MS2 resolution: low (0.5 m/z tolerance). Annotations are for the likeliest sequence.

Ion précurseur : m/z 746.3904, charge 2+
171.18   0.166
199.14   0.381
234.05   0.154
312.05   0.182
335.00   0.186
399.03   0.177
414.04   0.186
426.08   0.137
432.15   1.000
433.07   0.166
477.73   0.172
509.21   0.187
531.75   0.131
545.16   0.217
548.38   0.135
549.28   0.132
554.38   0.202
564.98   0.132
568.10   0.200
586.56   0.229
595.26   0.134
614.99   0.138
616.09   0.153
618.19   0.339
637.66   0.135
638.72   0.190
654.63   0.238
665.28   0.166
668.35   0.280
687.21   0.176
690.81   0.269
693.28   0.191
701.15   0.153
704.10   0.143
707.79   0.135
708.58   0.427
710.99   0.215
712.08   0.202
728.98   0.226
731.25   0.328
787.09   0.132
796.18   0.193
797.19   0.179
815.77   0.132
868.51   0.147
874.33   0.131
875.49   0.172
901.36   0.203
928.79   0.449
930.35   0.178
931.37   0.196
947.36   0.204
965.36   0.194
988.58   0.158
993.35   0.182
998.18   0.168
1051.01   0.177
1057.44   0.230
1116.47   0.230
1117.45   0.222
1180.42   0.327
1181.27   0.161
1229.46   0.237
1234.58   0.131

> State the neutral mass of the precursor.
1490.766 Da, the result of (m/z minus 1.00728) times 2.

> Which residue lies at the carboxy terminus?
Lysine [K].

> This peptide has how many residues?
The peptide has 14 residues.

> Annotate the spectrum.
b2 199.14; y2 234.05; b3 312.05; y3 335.00; b4 399.03; y4 432.15; y4 13C 433.07; b5-H2O 509.21; y5 545.16; y7 731.25; b9-NH3 930.35; b9 947.36; y9 965.36; y11 1180.42; y11 13C 1181.27

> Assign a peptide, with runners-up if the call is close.
TPLSQSM[Oxidation]SVLPTSK
Reliability: 99%